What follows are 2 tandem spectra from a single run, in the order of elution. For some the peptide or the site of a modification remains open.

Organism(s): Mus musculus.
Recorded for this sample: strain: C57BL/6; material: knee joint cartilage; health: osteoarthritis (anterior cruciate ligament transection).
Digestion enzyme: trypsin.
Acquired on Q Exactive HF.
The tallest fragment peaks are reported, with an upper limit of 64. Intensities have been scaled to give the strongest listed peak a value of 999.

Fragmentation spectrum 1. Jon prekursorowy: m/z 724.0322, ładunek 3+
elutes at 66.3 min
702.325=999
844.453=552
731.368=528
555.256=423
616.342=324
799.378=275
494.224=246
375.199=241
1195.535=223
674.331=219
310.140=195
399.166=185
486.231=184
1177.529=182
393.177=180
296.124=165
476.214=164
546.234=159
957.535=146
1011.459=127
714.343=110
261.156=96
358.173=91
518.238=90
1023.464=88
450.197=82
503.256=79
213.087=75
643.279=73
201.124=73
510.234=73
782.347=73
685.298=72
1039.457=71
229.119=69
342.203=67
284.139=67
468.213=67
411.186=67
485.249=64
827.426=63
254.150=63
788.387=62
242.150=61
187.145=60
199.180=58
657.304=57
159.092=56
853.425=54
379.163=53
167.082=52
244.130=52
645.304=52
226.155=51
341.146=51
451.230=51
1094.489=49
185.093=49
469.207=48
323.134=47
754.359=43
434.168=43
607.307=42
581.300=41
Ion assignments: 261.156 is y2+, 375.199 is y3+, 503.256 is y4+, 616.342 is y5+, 731.368 is y6+, 844.453 is y7+, 957.535 is y8+, 254.150 is b2+, 555.256 is b4+, 702.325 is b5+, 799.378 is b6+, 1011.459 is b8+, 244.130 is y2-NH3+, 358.173 is y3-NH3+, 485.249 is y4-H2O+, 486.231 is y4-NH3+, 714.343 is y6-NH3+, 827.426 is y7-NH3+, 1094.489 is b9-H2O+, 1195.535 is b10-H2O+, 226.155 is a2+, 674.331 is a5+, 185.093 is PD-CO internal, 201.124 is LD-CO internal, 213.087 is PD internal, 229.119 is LD internal, 242.150 is LQ internal, 284.139 is PW internal, 310.140 is PPD internal, 342.203 is LLD internal, 399.166 is PWD internal, 411.186 is PPDT internal, 546.234 is PWDF internal, 159.092 is imm. W
Proposed peptide: [Carbamidomethyl]-VPWDFPPDTTLLDLQNNK (0.75)

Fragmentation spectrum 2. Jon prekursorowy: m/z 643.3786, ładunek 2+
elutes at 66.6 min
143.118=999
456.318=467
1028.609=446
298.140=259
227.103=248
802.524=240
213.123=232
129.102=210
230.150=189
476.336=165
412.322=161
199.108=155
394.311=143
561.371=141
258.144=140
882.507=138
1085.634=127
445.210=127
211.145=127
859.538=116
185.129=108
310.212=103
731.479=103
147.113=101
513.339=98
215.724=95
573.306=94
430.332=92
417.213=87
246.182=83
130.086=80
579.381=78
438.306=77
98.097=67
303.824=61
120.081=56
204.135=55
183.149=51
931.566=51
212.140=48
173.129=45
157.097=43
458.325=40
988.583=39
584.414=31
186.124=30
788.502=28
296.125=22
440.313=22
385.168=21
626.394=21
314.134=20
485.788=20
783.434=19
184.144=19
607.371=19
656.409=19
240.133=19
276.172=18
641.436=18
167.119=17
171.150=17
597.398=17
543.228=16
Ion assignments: 147.113 is y1+, 246.182 is y2+, 456.318 is y4+, 584.414 is y5+, 731.479 is y6+, 802.524 is y7+, 931.566 is y8+, 1028.609 is y9+, 258.144 is b2+, 129.102 is y1-H2O+, 130.086 is y1-NH3+, 438.306 is y4-H2O+, 240.133 is b2-H2O+, 143.118 is a1+, 230.150 is a2+, 183.149 is PL-CO internal, 199.108 is PE-CO internal, 211.145 is PL internal, 227.103 is PE internal, 276.172 is FK internal, 296.125 is SPE-H2O internal, 298.140 is PEA internal, 310.212 is PLV internal, 314.134 is SPE internal, 445.210 is PEAF internal, 573.306 is PEAFK internal, 120.081 is imm. F
Proposed peptide: [Carbamidomethyl]-ISPEAFKPLVK (0.75)